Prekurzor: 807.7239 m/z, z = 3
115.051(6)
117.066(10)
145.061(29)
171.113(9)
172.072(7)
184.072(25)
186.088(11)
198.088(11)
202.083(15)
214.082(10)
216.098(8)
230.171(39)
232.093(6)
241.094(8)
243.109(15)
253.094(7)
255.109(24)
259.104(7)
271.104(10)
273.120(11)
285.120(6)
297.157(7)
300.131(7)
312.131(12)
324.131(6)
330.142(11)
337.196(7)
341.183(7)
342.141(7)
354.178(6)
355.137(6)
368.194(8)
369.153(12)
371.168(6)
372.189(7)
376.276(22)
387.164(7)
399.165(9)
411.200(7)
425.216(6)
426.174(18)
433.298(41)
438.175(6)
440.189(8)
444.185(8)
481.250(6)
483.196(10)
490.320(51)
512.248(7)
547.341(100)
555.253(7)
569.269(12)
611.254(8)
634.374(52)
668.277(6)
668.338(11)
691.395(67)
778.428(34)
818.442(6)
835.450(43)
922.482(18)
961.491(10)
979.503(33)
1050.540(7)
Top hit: LGGSAGSGVGAGGAGSGGGGAGSGSGSGGGK[TMT6plex] - probable
Chemical formula: C91[13C]4H158N33[15N]O40 | Precursor error: +0.8 ppm | Explained intensity: 76% | Residues whose order the peaks leave open: L1-G2, G3-G20
Peak assignments:
115.051(6) [int(GG)]
117.066(10) [int(GS-CO)]
145.061(29) [int(GS)]
171.113(9) [b2+]
172.072(7) [int(GGG)]
184.072(25) [int(GGS-H2O)]
186.088(11) [int(GAG)]
198.088(11) [int(GSA-H2O)]
202.083(15) [int(GGS)]
214.082(10) [int(SGS-H2O)]
216.098(8) [int(GSA)]
230.171(39) [intact tag]
232.093(6) [int(SGS)]
241.094(8) [?]
243.109(15) [int(GAGG)]
253.094(7) [?]
255.109(24) [?]
259.104(7) [int(GSGG)]
271.104(10) [?]
273.120(11) [int(GGSA)]
285.120(6) [?]
297.157(7) [b4-H2O+]
300.131(7) [?]
312.131(12) [?]
324.131(6) [?]
330.142(11) [?]
337.196(7) [y6-H2O++]
341.183(7) [?]
342.141(7) [?]
354.178(6) [?]
355.137(6) [?]
368.194(8) [b5-H2O+]
369.153(12) [?]
371.168(6) [?]
372.189(7) [?]
376.276(22) [y1+]
387.164(7) [?]
399.165(9) [?]
411.200(7) [?]
425.216(6) [b6-H2O+]
426.174(18) [?]
433.298(41) [y2+]
438.175(6) [?]
440.189(8) [?]
444.185(8) [?]
481.250(6) [y10-H2O++]
483.196(10) [?]
490.320(51) [y3+]
512.248(7) [b7-H2O+]
547.341(100) [y4+]
555.253(7) [?]
569.269(12) [b8-H2O+]
611.254(8) [?]
634.374(52) [y5+]
668.277(6) [?]
668.338(11) [b9-H2O+]
691.395(67) [y6+]
778.428(34) [y7+]
818.442(6) [?]
835.450(43) [y8+]
922.482(18) [y9+]
961.491(10) [y10-H2O+]
979.503(33) [y10+]
1050.540(7) [y11+]

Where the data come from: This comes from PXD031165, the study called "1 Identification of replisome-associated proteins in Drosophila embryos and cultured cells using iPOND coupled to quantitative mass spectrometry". Species sampled: Drosophila melanogaster. Recorded for this sample: extract: iPOND streptavidin pull-down of EdU-labelled nascent chromatin; multiplexed conditions: EdU pulse and thymidine chase replicates. Digest: trypsin. Ions fragmented via HCD.